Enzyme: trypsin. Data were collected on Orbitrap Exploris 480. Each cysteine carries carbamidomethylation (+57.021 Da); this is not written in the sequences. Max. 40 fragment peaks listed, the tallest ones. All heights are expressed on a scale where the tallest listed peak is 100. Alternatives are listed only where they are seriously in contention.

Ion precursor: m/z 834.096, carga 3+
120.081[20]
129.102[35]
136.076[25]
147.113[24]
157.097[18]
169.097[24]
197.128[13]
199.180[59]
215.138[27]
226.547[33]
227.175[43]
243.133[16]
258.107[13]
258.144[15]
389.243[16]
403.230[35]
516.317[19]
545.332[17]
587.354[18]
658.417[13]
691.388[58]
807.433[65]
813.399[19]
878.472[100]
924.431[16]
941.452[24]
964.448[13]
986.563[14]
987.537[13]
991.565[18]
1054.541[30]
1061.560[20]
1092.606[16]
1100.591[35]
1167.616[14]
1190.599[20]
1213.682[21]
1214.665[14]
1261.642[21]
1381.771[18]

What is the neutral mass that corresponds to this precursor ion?
2499.266 Da, which is the difference m/z − 1.00728 multiplied by 3.

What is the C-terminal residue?
Lysine (K)

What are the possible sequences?
ILEGDPHSIVEAM[Oxidation]TIAGYAIGAQK, very high

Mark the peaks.
| m/z | ion |
|---|---|
| 147.113 | y1 |
| 403.230 | y4 |
| 516.317 | y5 |
| 587.354 | y6 |
| 807.433 | y8 |
| 878.472 | y9 |
| 991.565 | y10 |
| 1092.606 | y11 |
| 227.175 | b2 |
| 1061.560 | b10 |
| 1190.599 | b11 |
| 1261.642 | b12 |
| 129.102 | y1-H2O |
| 258.144 | y2-NH3 |
| 199.180 | a2 |
| 197.128 | int TI-H2O |
| 215.138 | int TI |
| 243.133 | int LE |
| 136.076 | Y immonium |

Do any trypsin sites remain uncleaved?
Zero missed sites.

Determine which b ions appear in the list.
b2, b10, b11 and b12.